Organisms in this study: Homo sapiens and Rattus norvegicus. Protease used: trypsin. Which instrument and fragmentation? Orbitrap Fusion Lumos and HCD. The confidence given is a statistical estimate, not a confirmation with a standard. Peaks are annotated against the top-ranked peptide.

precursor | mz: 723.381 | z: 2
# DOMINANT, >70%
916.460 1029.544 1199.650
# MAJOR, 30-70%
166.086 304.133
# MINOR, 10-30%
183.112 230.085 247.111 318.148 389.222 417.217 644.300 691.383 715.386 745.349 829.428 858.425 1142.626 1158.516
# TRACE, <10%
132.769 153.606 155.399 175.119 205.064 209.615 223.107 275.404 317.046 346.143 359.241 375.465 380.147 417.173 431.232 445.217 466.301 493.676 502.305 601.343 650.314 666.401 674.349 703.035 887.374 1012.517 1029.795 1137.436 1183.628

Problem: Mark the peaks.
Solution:
- y(8), 916.460
- y(11), 1199.650
- y(9), 1029.544
- b(3), 304.133
- b(2), 247.111
- a(4), 389.222
- b(4), 417.217
- y(7), 829.428
- y(6), 715.386
- int(M(ox)GL), 318.148
- precursor-CH4SO 2+, 691.383
- y(10), 1142.626
- b(2)-CH4SO, 183.112
- y(1), 175.119
- int(M(ox)GLL), 431.232
- y(9)-NH3, 1012.517
- y(5), 601.343
- int(M(ox)G), 205.064
- y(3), 359.241
- b(5)-CH4SO, 466.301

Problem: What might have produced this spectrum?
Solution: VM(ox)GLLSNNNQALR
Confidence: 99%

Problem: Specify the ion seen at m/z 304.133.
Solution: m/z 304.133 is assigned as b(3), that is, the first 3 residues (VMG), charge 1+.